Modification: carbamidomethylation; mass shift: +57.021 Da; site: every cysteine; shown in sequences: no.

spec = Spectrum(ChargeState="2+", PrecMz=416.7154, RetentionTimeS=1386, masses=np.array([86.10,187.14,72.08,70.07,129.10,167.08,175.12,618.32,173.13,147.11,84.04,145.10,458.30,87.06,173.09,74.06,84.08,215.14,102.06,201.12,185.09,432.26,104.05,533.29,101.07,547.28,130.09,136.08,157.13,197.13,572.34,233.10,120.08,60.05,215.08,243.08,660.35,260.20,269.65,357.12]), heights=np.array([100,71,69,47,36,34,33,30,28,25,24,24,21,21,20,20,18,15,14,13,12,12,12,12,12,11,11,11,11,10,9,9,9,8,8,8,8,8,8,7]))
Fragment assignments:
m/z 147.11: y1
m/z 260.20: y2
m/z 458.30: y4
m/z 572.34: y5
m/z 129.10: y1-H2O
m/z 130.09: y1-NH3
m/z 243.08: b2-H2O
m/z 357.12: b3-H2O
m/z 102.06: a1
m/z 233.10: a2
m/z 70.07: imm. P
m/z 74.06: imm. T
m/z 84.04: imm. E-H2O
m/z 84.08: imm. K-NH3
m/z 86.10: imm. L/I
m/z 87.06: imm. N
m/z 104.05: imm. M
Rank 1: EMNPTLK
Confidence: secure
Other candidates: nothing close
Modified residues: none | Precursor mass error: +0.2 ppm | Bonds covered: 4 of 6 | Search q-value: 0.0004 | Source protein: Kinase, CMGC GSK (GL50803_0017625, A8BW38) | Position in protein: 256-262 | Order not fixed by the main ion series: E1-M2, P4-T5

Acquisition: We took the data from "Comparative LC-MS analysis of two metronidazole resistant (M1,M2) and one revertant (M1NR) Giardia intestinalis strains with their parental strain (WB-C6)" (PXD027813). Organism: Giardia lamblia ATCC 50803. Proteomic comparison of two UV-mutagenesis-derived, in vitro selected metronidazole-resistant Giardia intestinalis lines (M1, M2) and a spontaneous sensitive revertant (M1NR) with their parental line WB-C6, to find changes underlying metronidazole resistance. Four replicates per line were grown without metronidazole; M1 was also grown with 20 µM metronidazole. Trophozoites grown to 80% confluence in TYI-S-33, PBS-washed pellets lysed in octyl glucopyranoside/6 M urea, reduced, alkylated, on-filter trypsin digest; label-free 150 min C18 reversed-phase gradient on Q Exactive Plus Orbitrap. Experimental condition: material: trophozoite cells; medium: TYI-S-33; strain: WB-C6; genotype: parental, metronidazole sensitive. Proteolytic enzyme: trypsin. Tandem mass spectra were obtained on Q Exactive Plus by means of HCD fragmentation.